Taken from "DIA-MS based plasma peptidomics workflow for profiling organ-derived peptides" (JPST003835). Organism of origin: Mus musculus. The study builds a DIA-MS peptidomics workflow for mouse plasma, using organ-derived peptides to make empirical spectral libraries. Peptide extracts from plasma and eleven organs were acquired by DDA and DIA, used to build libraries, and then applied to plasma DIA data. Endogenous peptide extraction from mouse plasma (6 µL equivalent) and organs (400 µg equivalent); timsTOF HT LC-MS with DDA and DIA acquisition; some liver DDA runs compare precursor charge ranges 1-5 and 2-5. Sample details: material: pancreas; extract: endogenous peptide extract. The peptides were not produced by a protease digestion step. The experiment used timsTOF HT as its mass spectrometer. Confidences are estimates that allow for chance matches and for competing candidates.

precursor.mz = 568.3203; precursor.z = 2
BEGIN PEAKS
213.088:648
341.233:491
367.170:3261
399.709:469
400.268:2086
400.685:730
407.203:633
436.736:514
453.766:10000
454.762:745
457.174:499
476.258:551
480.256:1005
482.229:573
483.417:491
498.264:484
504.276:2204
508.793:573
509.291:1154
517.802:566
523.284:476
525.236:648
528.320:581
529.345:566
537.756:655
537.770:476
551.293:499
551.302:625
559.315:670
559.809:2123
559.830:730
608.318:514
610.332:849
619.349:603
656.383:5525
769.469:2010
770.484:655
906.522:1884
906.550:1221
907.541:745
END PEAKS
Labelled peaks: y3 = 400.268, y4 = 528.320, y5 = 656.383, y6 = 769.469, y7 = 906.522, y7++ = 453.766, y8++ = 517.802, b3 = 367.170, b4 = 480.256, b5 = 608.318, y8-NH3++ = 509.291, b2-NH3 = 213.088, prec-H2O++ = 559.315, prec-NH3++ = 559.809
Best match: TQHIQQPRK (confidence 99%)
Mods: none | Molecular formula: C48H82N18O14 | Precursor error: +0.2 ppm | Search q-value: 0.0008 | Observed mass: 1134.626 Da